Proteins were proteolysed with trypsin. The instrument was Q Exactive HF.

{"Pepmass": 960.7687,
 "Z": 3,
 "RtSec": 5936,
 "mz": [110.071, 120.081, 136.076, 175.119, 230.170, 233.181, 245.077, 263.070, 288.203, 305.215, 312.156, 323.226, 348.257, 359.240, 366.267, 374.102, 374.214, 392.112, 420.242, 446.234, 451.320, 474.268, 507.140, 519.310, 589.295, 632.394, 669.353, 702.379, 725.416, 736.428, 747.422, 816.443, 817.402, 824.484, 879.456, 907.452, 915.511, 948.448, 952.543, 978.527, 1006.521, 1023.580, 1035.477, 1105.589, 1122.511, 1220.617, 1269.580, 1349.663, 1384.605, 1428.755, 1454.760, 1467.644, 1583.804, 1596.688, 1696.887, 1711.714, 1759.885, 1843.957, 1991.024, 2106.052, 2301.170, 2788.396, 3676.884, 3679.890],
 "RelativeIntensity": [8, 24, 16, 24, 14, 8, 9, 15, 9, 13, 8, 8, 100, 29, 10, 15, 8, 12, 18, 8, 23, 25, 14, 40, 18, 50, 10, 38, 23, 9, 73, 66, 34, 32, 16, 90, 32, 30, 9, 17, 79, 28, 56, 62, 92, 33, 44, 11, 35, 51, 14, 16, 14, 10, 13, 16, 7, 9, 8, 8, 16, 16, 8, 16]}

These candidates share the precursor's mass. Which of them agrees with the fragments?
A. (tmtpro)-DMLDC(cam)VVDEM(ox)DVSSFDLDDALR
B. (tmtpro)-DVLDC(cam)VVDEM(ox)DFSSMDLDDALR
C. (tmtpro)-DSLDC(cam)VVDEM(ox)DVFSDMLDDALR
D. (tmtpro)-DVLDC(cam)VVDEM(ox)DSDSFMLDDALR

Final answer: B, (tmtpro)-DVLDC(cam)VVDEM(ox)DFSSMDLDDALR. b and y ions matched in the spectrum: 8 for A, 21 for B, 9 for C and 17 for D.

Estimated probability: 0.99
Fragment matches: 1122.511 (y10), 907.452 (b5), 1006.521 (b6), 747.422 (b4), 1105.589 (b7), 1035.477 (y9), 632.394 (b3), 1269.580 (y11), 519.310 (b2), 702.379 (y6), 1384.605 (y12), 817.402 (y7), 1220.617 (b8), 948.448 (y8), 359.240 (y3), 474.268 (y4), 175.119 (y1), 120.081 (immonium F), 589.295 (y5), 420.242 (b1), 978.527 (a6), 1711.714 (y15-CH4SO), 879.456 (a5), 1467.644 (y13-CH4SO), 263.070 (internal M(ox)D), 374.102 (internal DEM(ox)-H2O), 507.140 (internal DEM(ox)D), 305.215 (intact tag), 392.112 (internal DEM(ox)), 1349.663 (b9), 1596.688 (y14-CH4SO), 288.203 (y2), 245.077 (internal DE)